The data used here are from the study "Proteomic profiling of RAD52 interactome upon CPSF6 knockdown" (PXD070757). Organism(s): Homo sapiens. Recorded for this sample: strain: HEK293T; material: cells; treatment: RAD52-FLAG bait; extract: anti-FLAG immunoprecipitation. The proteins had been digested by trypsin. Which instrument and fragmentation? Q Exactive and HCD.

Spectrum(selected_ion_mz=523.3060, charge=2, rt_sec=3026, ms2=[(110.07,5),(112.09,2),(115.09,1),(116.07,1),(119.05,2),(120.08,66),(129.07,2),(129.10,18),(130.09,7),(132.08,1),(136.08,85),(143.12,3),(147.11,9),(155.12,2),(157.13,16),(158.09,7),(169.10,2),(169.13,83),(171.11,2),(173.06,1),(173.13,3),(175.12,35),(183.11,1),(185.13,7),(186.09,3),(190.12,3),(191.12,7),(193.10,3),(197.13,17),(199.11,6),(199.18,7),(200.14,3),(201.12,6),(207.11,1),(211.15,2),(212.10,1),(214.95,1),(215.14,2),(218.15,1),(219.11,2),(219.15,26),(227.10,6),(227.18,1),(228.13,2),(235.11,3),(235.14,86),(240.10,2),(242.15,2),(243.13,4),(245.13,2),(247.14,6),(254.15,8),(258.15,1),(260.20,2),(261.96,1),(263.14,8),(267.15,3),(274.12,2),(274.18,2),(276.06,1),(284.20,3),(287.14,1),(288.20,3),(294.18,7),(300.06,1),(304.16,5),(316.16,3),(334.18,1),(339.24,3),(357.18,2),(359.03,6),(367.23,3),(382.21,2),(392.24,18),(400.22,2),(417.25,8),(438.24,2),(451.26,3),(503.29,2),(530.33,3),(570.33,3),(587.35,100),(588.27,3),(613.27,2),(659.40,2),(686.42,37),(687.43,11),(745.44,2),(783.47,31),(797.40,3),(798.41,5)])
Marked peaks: 175.12 [y1 +R]; 304.16 [y2 +E]; 417.25 [y3 +L]; 530.33 [y4 +L]; 587.35 [y5 +G]; 294.18 [y5++]; 686.42 [y6 +V]; 783.47 [y7 +P]; 392.24 [y7++]; 263.14 [b2 +YV]; 158.09 [y1-NH3]; 287.14 [y2-NH3]; 400.22 [y3-NH3]; 570.33 [y5-NH3]; 245.13 [b2-H2O]; 235.14 [a2]; 143.12 [internal GL-CO]; 169.13 [internal VP-CO]; 171.11 [internal GL]; 197.13 [internal VP]; 199.18 [internal LL-CO]; 215.14 [internal LE-CO]; 227.18 [internal LL]; 243.13 [internal LE]; 254.15 [internal PVG]; 284.20 [internal GLL]; 367.23 [internal PVGL]; 112.09 [R-NH3 immonium]; 136.08 [Y immonium]
Suggested sequence: YVPVGLLER
How sure: secure
Not ruled out: nothing close
Modified residues: none | Precursor error: +0.6 ppm | Share of listed intensity explained: 66% | Bonds covered: 7 of 8 | Protein: tRNA-dihydrouridine(47) synthase [NAD(P)(+)]-like (DUS3L, Q96G46) | Protein positions: 585-593 | Organism: Homo sapiens | Residues the ladder does not order: Y1-V2